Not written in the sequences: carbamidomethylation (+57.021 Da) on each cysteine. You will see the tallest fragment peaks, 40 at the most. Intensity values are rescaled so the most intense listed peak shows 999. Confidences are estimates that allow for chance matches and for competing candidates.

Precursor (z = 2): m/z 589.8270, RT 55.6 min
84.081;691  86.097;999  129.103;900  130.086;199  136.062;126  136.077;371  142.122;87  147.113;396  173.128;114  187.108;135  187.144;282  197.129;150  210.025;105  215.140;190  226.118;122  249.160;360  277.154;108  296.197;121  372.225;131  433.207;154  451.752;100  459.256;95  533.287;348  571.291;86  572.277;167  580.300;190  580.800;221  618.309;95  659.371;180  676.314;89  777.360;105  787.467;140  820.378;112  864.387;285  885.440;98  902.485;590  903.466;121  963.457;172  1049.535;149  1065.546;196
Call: IYDKNGELVK [0.99]
Mods: none
Elemental formula: C53H87N13O17
Error: +4.4 ppm
Explained intensity: 61%
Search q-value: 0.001
Order taken from the database: N5-E7, L8-V9
Annotated peaks:
m/z 84.081: K-NH3 immonium
m/z 86.097: L/I immonium
m/z 129.103: y1-H2O
m/z 130.086: y1-NH3
m/z 136.077: Y immonium
m/z 147.113: y1
m/z 249.160: a2
m/z 277.154: b2
m/z 451.752: y8^2
m/z 533.287: y9^2
m/z 659.371: y6
m/z 787.467: y7
m/z 820.378: b7
m/z 902.485: y8
m/z 1065.546: y9

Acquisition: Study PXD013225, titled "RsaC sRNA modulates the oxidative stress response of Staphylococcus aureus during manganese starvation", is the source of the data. The sample originates from Staphylococcus aureus. The study examines how the atypical small RNA RsaC of Staphylococcus aureus controls the oxidative stress response, manganese import and nutritional immunity. Label-free proteomics compared cytoplasmic proteins of tested strains grown for 6 h in BHI or in manganese-depleted (chelex-treated) BHI with or without added MnCl2. Sample conditions: material: cytoplasmic proteins; method: label-free nanoLC-MS/MS. Enzymatic digestion was performed using trypsin.